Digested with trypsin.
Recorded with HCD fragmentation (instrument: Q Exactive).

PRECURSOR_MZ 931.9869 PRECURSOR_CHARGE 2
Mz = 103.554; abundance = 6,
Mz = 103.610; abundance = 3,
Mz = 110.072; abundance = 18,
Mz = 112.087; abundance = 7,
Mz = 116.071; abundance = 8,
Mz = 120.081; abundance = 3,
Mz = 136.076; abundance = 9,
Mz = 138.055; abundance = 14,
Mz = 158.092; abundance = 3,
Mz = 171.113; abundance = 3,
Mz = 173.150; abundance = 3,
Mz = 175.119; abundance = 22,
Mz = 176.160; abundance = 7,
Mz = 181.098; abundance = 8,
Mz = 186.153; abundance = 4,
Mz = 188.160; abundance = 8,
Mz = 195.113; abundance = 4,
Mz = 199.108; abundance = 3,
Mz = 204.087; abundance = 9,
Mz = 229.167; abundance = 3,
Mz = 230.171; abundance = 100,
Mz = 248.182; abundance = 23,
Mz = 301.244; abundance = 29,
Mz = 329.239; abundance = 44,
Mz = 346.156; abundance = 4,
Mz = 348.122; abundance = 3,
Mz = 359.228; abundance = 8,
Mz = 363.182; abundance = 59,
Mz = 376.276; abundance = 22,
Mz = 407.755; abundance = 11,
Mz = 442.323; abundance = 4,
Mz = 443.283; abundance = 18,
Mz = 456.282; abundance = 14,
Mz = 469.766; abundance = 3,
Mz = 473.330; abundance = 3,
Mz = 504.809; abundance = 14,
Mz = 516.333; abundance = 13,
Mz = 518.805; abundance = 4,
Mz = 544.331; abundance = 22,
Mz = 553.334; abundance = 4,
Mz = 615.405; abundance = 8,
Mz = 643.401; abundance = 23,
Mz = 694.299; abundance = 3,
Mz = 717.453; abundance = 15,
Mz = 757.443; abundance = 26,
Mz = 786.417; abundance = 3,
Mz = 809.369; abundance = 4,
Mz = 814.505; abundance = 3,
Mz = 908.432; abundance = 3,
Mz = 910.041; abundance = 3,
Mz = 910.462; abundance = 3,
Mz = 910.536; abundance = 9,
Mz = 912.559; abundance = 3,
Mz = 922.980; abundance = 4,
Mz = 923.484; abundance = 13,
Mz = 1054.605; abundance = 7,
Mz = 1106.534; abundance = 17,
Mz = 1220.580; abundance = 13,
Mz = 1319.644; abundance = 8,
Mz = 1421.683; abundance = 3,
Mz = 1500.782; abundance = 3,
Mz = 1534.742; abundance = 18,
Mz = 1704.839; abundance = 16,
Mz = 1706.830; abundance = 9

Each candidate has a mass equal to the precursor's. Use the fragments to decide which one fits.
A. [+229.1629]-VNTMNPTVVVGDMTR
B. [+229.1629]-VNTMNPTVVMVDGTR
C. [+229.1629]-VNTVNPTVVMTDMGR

The answer is C.

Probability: 0.99
Assigned peaks: [(112.09, "immonium R-17"), (158.09, "y1-17"), (171.11, "PT-28 internal"), (175.12, "y1"), (181.10, "PT-18 internal"), (199.11, "PT internal"), (230.17, "intact tag"), (301.24, "a1"), (329.24, "b1"), (346.16, "y3-17"), (348.12, "MTD internal"), (363.18, "y3"), (443.28, "b2"), (516.33, "a3"), (544.33, "b3"), (615.41, "a4"), (643.40, "b4"), (757.44, "b5"), (809.37, "y7"), (908.43, "y8"), (922.98, "parent-18^2+"), (923.48, "parent-17^2+"), (1054.61, "b8"), (1106.53, "y10"), (1220.58, "y11"), (1319.64, "y12"), (1534.74, "y14")]